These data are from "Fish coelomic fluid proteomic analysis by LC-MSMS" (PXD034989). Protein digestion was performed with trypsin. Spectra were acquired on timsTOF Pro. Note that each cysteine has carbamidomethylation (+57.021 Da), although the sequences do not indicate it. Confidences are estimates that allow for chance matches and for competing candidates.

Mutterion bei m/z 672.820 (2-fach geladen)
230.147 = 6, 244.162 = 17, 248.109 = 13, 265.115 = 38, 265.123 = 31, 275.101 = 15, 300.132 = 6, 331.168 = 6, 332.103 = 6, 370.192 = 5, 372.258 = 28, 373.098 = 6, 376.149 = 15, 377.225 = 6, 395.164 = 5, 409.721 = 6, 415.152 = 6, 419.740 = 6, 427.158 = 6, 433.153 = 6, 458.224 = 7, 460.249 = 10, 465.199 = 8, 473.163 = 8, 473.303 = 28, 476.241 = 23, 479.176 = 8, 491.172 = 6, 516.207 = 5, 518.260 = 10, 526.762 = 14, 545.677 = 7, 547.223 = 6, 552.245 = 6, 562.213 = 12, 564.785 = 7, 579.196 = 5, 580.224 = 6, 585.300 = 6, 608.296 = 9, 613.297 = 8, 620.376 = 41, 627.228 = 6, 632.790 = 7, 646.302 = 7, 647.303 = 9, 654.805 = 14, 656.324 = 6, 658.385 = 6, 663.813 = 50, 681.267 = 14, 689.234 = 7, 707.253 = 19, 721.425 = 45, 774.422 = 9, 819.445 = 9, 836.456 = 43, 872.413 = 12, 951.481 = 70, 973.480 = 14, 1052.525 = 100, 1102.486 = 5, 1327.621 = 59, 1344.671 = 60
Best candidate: EYTDDTFTKPK (confidence 99%)
Modified residues: none | Backbone bonds with an ion: 9 of 10 | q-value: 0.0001 | Precursor neutral mass: 1343.625 Da | Residues the ladder does not order: P10-K11
Fragment ions: 1052.53: y9; 951.48: y8; 663.81: precursor-H2O^2+; 721.43: y6; 836.46: y7; 620.38: y5; 265.12: a2; 473.30: y4; 372.26: y3; 476.24: y8^2+; 707.25: b6-H2O; 244.16: y2; 275.10: b2-H2O; 376.15: b3-H2O; 526.76: y9^2+; 518.26: y9-NH3^2+; 608.30: y10^2+; 479.18: internal DDTF; 465.20: internal DTFT; 230.15: internal TK; 409.72: y7-H2O^2+; 433.15: internal TDDT; 491.17: b4-H2O